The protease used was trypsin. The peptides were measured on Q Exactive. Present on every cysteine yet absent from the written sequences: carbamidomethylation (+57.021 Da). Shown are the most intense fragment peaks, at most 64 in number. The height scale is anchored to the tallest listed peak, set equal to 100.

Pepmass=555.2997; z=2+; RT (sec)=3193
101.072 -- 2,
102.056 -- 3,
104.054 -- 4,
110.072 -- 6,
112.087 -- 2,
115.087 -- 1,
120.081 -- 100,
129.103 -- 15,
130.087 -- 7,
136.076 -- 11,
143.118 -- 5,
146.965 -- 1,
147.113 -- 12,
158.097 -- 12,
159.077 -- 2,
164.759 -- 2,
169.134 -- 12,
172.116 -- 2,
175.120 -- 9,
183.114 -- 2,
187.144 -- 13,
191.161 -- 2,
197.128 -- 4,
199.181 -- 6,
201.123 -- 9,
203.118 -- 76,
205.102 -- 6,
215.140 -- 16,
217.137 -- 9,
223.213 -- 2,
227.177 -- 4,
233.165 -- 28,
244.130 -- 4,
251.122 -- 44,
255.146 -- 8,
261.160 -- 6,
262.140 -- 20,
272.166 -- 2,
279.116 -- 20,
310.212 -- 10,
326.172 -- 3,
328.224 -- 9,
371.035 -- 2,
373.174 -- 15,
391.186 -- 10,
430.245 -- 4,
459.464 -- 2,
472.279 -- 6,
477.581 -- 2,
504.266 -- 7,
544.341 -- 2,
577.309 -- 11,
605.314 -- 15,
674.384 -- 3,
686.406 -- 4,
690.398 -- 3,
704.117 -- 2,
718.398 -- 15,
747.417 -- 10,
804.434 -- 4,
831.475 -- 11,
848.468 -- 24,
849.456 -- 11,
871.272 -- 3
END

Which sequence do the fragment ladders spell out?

Precursor m/z = 555.2997, charge = 2+, neutral mass = 1108.585 Da.

y ladder, starting at 19.018 for water plus a proton, read from the C-terminus:
y1 147.113: +128.095 = K
y2 262.140: +115.027 = D
y3 391.186: +129.046 = E
y4 504.266: +113.080 = L/I
y5 605.314: +101.048 = T
y6 718.398: +113.084 = L/I
y7 831.475: +113.077 = L/I
Step from the final y ion to the whole peptide (MH+): 278.12 = possibly F + M (order not shown)

b ladder (N-terminus first), start = proton (1.007):
b2 279.116: +278.109 = possibly D + Y, or F + M (order not shown)
b 848.468: +569.352 = a gap (residues unknown)
Delta (MH+ - H2O - last b): 243.11 = possibly D + K, or G + W, or R + S (order not shown)

What the steps support is [278.109]LLTLEDK; they leave the rest open. Each L may be isoleucine.

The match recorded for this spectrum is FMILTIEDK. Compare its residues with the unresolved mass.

- FM: calculated 278.109, observed 278.109
Calculated mass 1108.584 Da; observed 1108.585 Da.

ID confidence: 99%
Peaks accounted for: 102.056: Imm-E, 104.054: Imm-M, 120.081: Imm-F, 129.103: y1-H2O, 130.087: y1-NH3, 147.113: y1, 187.144: int. LT-CO, 197.128: int. LT-H2O, 199.181: int. IL-CO, 215.140: int. LT, 227.177: int. IL, 244.130: y2-H2O, 251.122: a2, 262.140: y2, 279.116: b2, 310.212: int. ILT-H2O, 328.224: int. ILT, 373.174: y3-H2O, 391.186: y3, 504.266: y4, 605.314: y5, 718.398: y6, 831.475: y7, 848.468: b7